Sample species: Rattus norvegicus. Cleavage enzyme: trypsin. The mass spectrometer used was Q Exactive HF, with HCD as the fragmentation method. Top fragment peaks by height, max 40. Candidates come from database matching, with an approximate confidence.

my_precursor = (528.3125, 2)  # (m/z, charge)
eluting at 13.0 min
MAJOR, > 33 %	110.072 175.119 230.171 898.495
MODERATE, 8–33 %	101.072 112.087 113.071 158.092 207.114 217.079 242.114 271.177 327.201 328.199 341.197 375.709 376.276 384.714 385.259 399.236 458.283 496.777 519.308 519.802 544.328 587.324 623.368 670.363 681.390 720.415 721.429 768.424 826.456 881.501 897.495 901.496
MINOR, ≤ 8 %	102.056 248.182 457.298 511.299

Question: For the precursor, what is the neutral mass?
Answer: With 1.00728 as the proton mass, (m/z − 1.00728) × 2 = 1054.610 Da.

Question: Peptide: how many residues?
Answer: A total of 8 residues.

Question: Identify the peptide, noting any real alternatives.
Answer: (tmt)-GGLSHSLR
Assignment confidence: fairly confident

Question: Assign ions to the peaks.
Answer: Imm-H (110.072); Imm-R-NH3 (112.087); y(1)-NH3 (158.092); y(1) (175.119); cleaved tag (230.171); y(2)-NH3 (271.177); b(5)++ (341.197); b(6)-H2O++ (375.709); b(6)++ (384.714); b(3) (457.298); parent-H2O++ (519.308); parent-NH3++ (519.802); b(4) (544.328); b(5) (681.390); b(6) (768.424); b(7) (881.501)

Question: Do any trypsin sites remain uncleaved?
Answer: None present.

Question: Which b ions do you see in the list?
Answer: b3, b4, b5, b6 and b7.